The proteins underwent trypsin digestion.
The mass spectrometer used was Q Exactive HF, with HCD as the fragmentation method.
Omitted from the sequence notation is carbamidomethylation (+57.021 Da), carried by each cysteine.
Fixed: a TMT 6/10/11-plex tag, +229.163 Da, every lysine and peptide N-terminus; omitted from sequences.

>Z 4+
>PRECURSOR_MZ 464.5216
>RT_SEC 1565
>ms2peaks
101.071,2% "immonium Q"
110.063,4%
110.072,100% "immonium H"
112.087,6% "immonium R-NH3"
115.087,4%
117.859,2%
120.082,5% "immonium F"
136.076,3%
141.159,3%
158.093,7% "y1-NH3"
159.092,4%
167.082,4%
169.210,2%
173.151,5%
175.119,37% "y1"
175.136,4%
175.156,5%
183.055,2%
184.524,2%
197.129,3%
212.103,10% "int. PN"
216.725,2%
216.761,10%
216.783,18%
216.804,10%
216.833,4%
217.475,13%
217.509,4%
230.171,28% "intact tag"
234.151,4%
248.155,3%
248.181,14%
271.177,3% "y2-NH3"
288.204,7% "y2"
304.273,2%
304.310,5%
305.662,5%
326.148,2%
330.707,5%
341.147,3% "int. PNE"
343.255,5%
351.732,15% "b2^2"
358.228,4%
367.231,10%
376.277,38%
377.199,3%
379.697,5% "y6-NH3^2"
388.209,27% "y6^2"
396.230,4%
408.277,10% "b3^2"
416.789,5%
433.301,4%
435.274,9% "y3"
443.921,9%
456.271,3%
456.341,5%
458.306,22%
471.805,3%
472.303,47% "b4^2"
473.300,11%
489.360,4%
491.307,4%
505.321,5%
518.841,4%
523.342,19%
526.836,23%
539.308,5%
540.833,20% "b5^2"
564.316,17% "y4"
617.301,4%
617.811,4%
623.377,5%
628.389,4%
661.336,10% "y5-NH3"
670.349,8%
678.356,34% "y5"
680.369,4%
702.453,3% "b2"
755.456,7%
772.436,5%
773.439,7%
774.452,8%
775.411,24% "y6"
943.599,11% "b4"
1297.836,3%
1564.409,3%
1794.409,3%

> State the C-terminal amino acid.
Arginine, symbol R.

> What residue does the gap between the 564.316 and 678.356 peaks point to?
The gap amounts to 114.040; the matching residue is asparagine (N) at residue mass 114.043.

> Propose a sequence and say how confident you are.
KDLQHPNEFIR (prob. 0.99)

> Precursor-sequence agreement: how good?
+3.0 ppm, based on a calculated m/z of 464.5202.

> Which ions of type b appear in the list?
b2, b3, b4 and b5.

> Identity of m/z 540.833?
Peak at m/z 540.833, assigned b5^2: the first 5 residues (KDLQH), charge 2+.

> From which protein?
Coatomer subunit beta (Copb1, P23514), residues 107 to 117.